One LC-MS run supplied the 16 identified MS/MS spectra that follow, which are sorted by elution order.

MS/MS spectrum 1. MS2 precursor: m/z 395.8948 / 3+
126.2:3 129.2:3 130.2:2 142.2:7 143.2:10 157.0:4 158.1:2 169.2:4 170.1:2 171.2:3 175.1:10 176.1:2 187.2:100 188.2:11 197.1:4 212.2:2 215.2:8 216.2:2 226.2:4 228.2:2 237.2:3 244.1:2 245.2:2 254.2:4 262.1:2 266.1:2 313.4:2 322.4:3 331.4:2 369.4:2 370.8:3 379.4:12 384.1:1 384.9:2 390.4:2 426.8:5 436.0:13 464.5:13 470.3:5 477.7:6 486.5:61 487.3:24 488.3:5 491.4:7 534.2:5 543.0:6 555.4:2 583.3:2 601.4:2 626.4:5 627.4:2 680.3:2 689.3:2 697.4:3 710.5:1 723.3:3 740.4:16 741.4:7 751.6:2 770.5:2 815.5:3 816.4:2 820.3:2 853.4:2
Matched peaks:
a2	187.2
y8^2	486.5
y6-NH3	740.4
y7^2	436.0
y6^2	379.4
y1	175.1
b2	215.2
y6-NH3 isotope	741.4
y4-NH3	470.3
b2-H2O	197.1
y5^2	322.4
y2	262.1
y2-NH3	245.2
ID: TLTLNRPQSR
Match confidence: firm
Competing matches: none close
PTMs: none
Elemental formula: C49H88N18O16
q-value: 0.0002

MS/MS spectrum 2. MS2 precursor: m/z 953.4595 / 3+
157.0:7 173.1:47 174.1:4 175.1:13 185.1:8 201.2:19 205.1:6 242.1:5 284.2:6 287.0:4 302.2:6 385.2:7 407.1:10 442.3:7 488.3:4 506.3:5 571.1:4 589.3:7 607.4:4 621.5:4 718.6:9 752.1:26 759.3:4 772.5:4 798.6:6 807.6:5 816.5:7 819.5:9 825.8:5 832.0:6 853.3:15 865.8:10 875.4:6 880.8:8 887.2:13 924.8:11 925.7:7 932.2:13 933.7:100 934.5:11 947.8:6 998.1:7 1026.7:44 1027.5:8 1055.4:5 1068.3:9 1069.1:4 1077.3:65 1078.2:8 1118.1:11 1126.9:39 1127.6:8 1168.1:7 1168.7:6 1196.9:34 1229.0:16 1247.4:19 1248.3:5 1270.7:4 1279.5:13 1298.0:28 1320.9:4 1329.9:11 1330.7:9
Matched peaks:
y15^2	933.7
y18^2	1077.3
a2	173.1
y17^2	1026.7
y19^2	1126.9
y12^2	752.1
b2	201.2
y21^2	1229.0
y22^3	853.3
y23^3	887.2
y1	175.1
y22^2	1279.5
y23^2	1329.9
y15-H2O^2 or y15-NH3^2	924.8
y21^3	819.5
y18^3 or b14-H2O^2	718.6
y18-H2O^2 or y18-NH3^2	1068.3
b6-H2O	589.3
b5-H2O	442.3
y16^2	998.1
b4-H2O	385.2
y13^2	816.5
y1-H2O	157.0
b3-H2O	284.2
b3	302.2
b6	607.4
ID: TVTTGM[Oxidation]VTGEPHEPVRHTWGEVHER
Match confidence: good
Competing matches: none close
PTMs: oxidation on M6
Elemental formula: C122H188N38O40S
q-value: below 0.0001

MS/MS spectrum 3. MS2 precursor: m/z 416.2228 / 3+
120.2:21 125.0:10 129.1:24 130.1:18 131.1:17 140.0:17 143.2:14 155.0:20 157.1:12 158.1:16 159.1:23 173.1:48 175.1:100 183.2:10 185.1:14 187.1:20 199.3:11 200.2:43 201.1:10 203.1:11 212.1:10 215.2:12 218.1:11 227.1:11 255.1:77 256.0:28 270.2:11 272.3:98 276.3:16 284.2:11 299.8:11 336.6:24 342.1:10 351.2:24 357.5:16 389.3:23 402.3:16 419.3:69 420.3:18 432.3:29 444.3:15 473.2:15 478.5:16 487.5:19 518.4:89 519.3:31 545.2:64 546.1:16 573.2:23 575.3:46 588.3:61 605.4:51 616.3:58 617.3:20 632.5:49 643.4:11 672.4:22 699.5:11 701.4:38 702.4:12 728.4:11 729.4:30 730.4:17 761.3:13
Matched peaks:
y1	175.1
y2	272.3
y4	518.4
y3	419.3
b5	545.2
b6	616.3
y4 isotope	519.3
b7	729.4
b2	159.1
imm(F)	120.2
b6 isotope	617.3
y8^2	487.5
y3 isotope	420.3
b7 isotope	730.4
b5 isotope	546.1
y1-NH3	158.1
y3-NH3 or a4	402.3
ID: TGDRDAIVFPR
Match confidence: firm
Competing matches: none close
PTMs: none
Elemental formula: C54H87N17O17
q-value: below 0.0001

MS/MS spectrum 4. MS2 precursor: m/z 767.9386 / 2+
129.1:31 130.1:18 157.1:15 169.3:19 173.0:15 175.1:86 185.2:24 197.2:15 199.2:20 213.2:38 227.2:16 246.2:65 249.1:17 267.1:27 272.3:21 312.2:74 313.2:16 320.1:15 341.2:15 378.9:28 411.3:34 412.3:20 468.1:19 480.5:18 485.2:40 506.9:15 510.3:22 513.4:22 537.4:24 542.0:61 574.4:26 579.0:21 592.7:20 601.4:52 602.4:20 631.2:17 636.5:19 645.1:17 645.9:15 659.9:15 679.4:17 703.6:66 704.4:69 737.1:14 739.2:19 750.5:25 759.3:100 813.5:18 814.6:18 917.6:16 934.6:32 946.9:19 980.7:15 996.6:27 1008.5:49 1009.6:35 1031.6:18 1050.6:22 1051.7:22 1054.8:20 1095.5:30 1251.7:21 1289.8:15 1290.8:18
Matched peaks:
p-H2O^2	759.3
y1	175.1
b3	312.2
y5	485.2
b2	213.2
b4	411.3
y7^2	378.9
a2	185.2
b10	1050.6
y10^2	513.4
b5	510.3
y2	272.3
a7	636.5
b9-H2O	917.6
y1-H2O	157.1
ID: VIVVVPGDRDAAAPR
Match confidence: firm
Competing matches: none close
PTMs: none
Elemental formula: C67H115N21O20
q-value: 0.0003

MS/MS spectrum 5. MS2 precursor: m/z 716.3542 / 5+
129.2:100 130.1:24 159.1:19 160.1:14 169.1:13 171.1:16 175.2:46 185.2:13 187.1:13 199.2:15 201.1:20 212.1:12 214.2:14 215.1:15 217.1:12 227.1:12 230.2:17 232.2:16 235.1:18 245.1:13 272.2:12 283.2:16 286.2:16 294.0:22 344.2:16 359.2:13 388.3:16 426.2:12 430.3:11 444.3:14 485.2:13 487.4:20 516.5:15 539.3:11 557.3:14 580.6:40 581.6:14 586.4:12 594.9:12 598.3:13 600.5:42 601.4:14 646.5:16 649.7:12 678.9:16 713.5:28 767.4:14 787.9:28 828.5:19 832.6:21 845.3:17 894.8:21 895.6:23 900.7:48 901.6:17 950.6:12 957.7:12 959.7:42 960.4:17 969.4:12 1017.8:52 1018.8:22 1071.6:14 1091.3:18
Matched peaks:
y18^2	1017.8
y16^2	900.7
y1	175.2
y19^2	1091.3
y18^3	678.9
b2	171.1
b6	557.3
y14^2	767.4
y6^2	359.2
b3	272.2
b11 or y17^2	969.4
b6-H2O	539.3
ID: IGTGLDIQGGGSDLIFPHHEYSAAHAESVTGERR
Match confidence: good
Competing matches: none close
PTMs: none
Elemental formula: C154H237N47O52
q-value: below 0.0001

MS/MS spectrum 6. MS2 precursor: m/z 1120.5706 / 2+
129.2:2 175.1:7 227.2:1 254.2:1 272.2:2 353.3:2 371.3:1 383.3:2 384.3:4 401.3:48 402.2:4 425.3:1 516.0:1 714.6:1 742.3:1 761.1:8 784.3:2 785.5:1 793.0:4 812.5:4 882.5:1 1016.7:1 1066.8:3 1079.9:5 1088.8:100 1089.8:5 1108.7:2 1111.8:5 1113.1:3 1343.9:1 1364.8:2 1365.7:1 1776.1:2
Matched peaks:
y3	401.3
y1	175.1
p-H2O^2	1111.8
y14^2	793.0
y3-NH3	384.3
y3 isotope	402.2
b8	812.5
b3	272.2
b4-H2O	353.3
b3-H2O	254.2
b4	371.3
ID: GITVLGDRPPM[Oxidation]VSVTNADPER
Match confidence: good
Competing matches: none close
PTMs: oxidation on M11
Elemental formula: C94H158N28O33S
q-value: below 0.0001

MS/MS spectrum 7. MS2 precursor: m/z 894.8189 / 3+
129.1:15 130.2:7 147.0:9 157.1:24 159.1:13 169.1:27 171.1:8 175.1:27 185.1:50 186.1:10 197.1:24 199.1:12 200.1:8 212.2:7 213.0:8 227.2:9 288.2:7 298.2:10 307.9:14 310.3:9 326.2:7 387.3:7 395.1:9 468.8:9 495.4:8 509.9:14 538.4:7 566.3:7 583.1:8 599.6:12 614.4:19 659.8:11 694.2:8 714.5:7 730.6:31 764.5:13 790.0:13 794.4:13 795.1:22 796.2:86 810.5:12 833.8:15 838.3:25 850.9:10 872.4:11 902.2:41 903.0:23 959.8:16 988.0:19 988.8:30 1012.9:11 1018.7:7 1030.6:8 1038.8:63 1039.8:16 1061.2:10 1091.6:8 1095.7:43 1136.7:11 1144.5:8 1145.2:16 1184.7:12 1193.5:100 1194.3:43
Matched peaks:
y23^2	1193.5
y23^3	796.2
y20^2	1038.8
b2	185.1
b11	1095.7
y17^2	902.2
y21^3	730.6
y1	175.1
y16^2	838.3
a2 or y1-H2O	157.1
y5	614.4
y19^2	988.0
y18^2	959.8
y24^3	833.8
y5^2	307.9
y9^2	509.9
y15^2	794.4
b3	298.2
b4	395.1
y22^2	1144.5
y9	1018.7
ID: ALLPVLTGDKSPAAQSDTSTDALVRR
Match confidence: good
Competing matches: none close
PTMs: none
Elemental formula: C114H196N34O40
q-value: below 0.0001

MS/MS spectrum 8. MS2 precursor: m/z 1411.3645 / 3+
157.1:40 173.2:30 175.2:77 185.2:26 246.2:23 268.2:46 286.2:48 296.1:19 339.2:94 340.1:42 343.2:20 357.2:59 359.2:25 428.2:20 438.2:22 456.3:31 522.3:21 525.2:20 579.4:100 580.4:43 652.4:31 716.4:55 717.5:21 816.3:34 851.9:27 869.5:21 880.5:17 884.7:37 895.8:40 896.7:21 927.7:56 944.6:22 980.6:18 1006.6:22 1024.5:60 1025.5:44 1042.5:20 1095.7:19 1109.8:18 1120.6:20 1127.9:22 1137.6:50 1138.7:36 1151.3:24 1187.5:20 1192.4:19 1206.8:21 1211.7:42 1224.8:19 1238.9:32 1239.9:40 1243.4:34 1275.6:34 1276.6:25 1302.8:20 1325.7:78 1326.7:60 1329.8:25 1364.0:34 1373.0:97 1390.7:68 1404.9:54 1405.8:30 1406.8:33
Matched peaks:
y5	579.4
b4-H2O	339.2
b13	1325.7
y1	175.2
b10	1024.5
b13 isotope	1326.7
b4	357.2
y17^2	927.7
y6	716.4
y26^2	1404.9
b11	1137.6
b3	286.2
b3-H2O	268.2
b10 isotope	1025.5
y5 isotope	580.4
a2 or y1-H2O	157.1
b11 isotope	1138.7
y11	1275.6
b14-H2O	1406.8
b5	456.3
b2	185.2
y11 isotope	1276.6
y3	359.2
b38^3	1329.8
y2	246.2
b5-H2O	438.2
b10-H2O	1006.6
y21^2	1127.9
b9-H2O	869.5
y6 isotope	717.5
y4	522.3
a5	428.2
b11-NH3	1120.6
y33^3	1192.4
b24-H2O^2 or y34-H2O^3	1224.8
ID: ALTAVSDQTHITSVPSIEQGNNDSHAIGLGQM[Oxidation]NLHGYLAR
Match confidence: good
Competing matches: none close
PTMs: oxidation on M32
Elemental formula: C179H287N55O62S
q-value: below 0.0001

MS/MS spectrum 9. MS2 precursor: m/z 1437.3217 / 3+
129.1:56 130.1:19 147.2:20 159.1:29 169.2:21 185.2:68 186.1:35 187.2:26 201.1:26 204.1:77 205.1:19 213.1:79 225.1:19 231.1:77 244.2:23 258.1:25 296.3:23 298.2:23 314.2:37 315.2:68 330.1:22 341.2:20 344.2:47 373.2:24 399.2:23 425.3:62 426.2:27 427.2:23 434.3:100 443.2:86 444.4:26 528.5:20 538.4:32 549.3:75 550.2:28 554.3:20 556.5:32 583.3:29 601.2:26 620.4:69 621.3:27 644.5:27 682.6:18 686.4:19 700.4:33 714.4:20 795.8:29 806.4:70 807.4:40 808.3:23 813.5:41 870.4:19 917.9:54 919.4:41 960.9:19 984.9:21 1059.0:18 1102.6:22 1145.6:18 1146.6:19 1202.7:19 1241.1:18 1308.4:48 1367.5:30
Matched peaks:
y4	434.3
b4	443.2
b2	213.1
y2	204.1
y5	549.3
y7	806.4
y6	620.4
y3-H2O	315.2
a2	185.2
b4-H2O	425.3
y1-H2O	129.1
y8	919.4
b8	813.5
y7 isotope	807.4
b3	314.2
b5	556.5
b5-H2O	538.4
imm(W)	159.1
y5 isotope	550.2
y6 isotope	621.3
y20^2	1102.6
y1	147.2
y17^2	960.9
y11	1202.7
y10	1145.6
ID: LVTEIEGAWKPDQYSNQM[Oxidation]GPESHYETTGPEIWADTEGK
Match confidence: good
Competing matches: none close
PTMs: oxidation on M18
Elemental formula: C189H277N47O67S
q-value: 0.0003

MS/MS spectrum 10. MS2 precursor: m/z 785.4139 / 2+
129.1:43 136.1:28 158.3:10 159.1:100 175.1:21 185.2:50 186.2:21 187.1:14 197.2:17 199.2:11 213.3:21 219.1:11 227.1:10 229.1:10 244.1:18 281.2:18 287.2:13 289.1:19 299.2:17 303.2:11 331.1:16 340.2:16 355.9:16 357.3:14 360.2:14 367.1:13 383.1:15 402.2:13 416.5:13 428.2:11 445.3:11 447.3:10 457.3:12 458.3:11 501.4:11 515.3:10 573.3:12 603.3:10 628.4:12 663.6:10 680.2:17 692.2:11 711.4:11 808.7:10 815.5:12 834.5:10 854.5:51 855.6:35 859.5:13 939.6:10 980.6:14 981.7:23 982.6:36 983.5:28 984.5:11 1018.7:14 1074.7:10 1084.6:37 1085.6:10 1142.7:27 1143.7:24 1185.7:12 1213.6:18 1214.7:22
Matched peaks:
imm(W)	159.1
y8	854.5
y10	982.6
y8 isotope	855.6
y10 isotope	983.5
y11	1142.7
y11 isotope	1143.7
y1	175.1
y12	1213.6
y3	331.1
b3	357.3
y4	402.2
y6	628.4
b4	428.2
y5	515.3
ID: IGWAC[Carbamidomethyl]GAPELIAGVR
Match confidence: firm
Competing matches: none close
PTMs: carbamidomethylation on C5
Elemental formula: C70H112N20O19S
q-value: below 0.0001

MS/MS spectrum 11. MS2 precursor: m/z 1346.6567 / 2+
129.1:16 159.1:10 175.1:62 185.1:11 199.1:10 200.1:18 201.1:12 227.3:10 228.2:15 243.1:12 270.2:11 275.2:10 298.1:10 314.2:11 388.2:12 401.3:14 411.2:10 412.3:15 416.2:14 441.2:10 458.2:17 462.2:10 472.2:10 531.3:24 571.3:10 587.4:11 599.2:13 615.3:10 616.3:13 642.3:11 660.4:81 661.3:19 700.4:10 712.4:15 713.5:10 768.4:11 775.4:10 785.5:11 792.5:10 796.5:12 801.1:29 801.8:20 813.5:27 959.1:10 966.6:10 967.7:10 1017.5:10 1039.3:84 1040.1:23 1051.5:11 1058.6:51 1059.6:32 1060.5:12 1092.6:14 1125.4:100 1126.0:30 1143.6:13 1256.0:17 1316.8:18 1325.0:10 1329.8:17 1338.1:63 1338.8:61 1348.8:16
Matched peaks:
y20^2	1125.4
y18^2	1039.3
y5	660.4
p-H2O^2	1338.1
y1	175.1
y9	1058.6
y9 isotope	1059.6
y14^2	801.1
y4	531.3
y5 isotope	661.3
a4	416.2
b10	1092.6
b6	616.3
b6-NH3	599.2
y5-H2O	642.3
y6	775.4
ID: KLSDGDFTLDREAADAVLDEINER
Match confidence: good
Competing matches: none close
PTMs: none
Elemental formula: C113H182N32O44
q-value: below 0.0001

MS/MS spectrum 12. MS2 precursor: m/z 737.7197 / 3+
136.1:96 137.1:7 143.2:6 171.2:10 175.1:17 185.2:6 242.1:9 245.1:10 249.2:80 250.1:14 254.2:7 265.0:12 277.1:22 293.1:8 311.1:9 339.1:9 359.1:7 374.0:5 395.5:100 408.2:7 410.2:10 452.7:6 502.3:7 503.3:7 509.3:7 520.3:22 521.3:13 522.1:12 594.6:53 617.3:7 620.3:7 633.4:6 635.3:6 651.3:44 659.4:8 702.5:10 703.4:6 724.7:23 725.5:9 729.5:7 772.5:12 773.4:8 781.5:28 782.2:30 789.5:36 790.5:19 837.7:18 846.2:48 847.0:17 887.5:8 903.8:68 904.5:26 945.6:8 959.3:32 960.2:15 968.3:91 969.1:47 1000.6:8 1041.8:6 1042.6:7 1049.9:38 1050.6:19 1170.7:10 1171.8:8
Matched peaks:
y6^2	395.5
imm(Y)	136.1
y16^2 or b16^2	968.3
a2	249.2
y15^2	903.8
y10^2	594.6
y14^2	846.2
y11^2	651.3
y17^2	1049.9
y6	789.5
y13^2	781.5
y7	904.5
y12^2	724.7
y4	520.3
b2	277.1
y6 isotope	790.5
y1	175.1
y13-H2O^2 or y6-NH3	772.5
y10-NH3	1170.7
y7-NH3	887.5
y10-NH3 isotope	1171.8
y5-NH3	659.4
y8-NH3	1000.6
y4-H2O	502.3
y8^2	509.3
y7^2	452.7
ID: IYEDENFLGILDIRPFTR
Match confidence: firm
Competing matches: none close
PTMs: none
Elemental formula: C102H155N25O30
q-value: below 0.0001

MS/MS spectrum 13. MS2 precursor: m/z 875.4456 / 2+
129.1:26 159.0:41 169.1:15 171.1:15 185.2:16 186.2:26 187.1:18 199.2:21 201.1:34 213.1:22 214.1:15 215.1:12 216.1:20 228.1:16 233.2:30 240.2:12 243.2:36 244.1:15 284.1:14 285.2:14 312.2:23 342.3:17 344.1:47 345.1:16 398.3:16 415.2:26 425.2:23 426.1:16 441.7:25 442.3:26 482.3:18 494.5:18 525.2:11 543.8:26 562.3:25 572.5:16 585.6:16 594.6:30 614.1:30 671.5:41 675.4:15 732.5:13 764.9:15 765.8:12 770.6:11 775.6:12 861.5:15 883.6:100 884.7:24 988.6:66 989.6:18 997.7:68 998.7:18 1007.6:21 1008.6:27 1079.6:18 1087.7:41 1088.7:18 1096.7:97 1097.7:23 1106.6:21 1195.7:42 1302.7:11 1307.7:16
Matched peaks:
b6	671.5
a2	201.1
y9	1008.6
a4	415.2
y5	562.3
b3-H2O	312.2
b4-H2O	425.2
y10	1079.6
y12	1307.7
y8	861.5
y7	732.5
ID: EVTIIDAFEAVGAC[Carbamidomethyl]VR
Match confidence: good
Competing matches: none close
PTMs: carbamidomethylation on C14
Elemental formula: C76H124N20O25S
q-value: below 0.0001

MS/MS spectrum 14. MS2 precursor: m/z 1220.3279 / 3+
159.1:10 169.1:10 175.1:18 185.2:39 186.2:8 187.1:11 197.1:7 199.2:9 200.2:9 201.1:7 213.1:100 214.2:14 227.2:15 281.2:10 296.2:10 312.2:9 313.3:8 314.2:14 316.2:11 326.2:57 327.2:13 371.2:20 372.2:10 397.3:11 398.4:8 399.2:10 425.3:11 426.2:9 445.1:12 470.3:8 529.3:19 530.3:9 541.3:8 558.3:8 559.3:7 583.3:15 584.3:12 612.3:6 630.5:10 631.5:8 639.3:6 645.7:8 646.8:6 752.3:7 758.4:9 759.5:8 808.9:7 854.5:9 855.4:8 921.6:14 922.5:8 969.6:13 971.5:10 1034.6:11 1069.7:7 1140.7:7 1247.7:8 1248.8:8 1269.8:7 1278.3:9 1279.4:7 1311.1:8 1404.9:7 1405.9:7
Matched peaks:
b2	213.1
b3	326.2
a2	185.2
y5	529.3
y1	175.1
y8	921.6
y9	1034.6
a4	397.3
b4	425.3
y6	630.5
b19^2	971.5
y7	758.4
y23^2	1248.8
y11	1247.7
y27^2	1404.9
y6-H2O	612.3
ID: LVIVPESIAGSPDDLHALLVSEGVNVLYQTPSAVR
Match confidence: good
Competing matches: none close
PTMs: none
Elemental formula: C164H268N42O52
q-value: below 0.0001

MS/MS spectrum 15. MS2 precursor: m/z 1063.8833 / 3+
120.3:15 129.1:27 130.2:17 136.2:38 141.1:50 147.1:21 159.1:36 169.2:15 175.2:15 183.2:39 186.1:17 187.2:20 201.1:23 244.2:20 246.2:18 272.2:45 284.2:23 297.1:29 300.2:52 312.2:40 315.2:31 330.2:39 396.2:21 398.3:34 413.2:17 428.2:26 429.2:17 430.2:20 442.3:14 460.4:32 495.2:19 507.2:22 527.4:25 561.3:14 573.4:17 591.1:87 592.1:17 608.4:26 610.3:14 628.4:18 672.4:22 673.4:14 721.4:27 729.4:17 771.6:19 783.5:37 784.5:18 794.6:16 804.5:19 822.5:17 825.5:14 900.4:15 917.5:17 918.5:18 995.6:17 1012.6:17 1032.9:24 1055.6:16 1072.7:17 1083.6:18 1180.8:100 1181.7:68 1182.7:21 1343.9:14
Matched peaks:
y11	1180.8
y11^2	591.1
y11 isotope	1181.7
b2	300.2
a2	272.2
imm(Y)	136.2
y7	783.5
imm(W)	159.1
y4	460.4
y1-H2O	129.1
b13^2	721.4
b3	428.2
y12^2	672.4
y1	147.1
y2	246.2
y7 isotope	784.5
y10	1083.6
y9-NH3	995.6
y9	1012.6
y5	573.4
y4-H2O	442.3
y12	1343.9
ID: IWQDATEEVGKALEEFYPADNPIITIVK
Match confidence: good
Competing matches: none close
PTMs: none
Elemental formula: C147H225N33O46
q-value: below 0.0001

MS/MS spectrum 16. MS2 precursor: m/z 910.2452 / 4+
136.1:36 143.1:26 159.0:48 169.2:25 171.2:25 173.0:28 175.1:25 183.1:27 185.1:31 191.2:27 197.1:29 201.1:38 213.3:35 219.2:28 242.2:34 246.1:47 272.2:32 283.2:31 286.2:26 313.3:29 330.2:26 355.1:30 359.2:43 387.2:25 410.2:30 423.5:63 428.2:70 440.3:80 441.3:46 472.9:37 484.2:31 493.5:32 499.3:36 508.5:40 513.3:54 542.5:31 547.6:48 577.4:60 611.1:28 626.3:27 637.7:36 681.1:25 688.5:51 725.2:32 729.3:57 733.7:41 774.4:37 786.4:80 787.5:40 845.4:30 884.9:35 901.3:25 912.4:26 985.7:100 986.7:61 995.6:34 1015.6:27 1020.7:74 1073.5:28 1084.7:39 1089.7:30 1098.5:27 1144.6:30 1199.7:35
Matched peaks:
y9	985.7
y4	440.3
y9 isotope	986.7
y5	577.4
y10	1084.7
b2-H2O	201.1
b9	774.4
y11	1199.7
y9^2	493.5
y2	272.2
b10	845.4
b2	219.2
a2	191.2
b12	1015.6
y22^2	1098.5
y1	175.1
b4-H2O	387.2
ID: FAADAVAAGAVAVLTDPSGADLLAGTLDVPVLVHPAPR
Match confidence: good
Competing matches: none close
PTMs: none
Elemental formula: C164H265N43O50
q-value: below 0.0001

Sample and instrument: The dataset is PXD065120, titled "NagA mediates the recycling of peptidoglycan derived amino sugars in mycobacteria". Origin (species): Mycolicibacterium smegmatis. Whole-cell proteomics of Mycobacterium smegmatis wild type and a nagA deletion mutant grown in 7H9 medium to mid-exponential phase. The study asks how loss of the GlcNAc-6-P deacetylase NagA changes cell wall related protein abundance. Experimental condition: material: whole cells; medium: Middlebrook 7H9; time: mid-exponential phase (OD600 0.8); genotype: wild type. Digest: trypsin. Source instrument: Orbitrap Fusion. Fragment masses are of low resolution, good to about 0.5 m/z.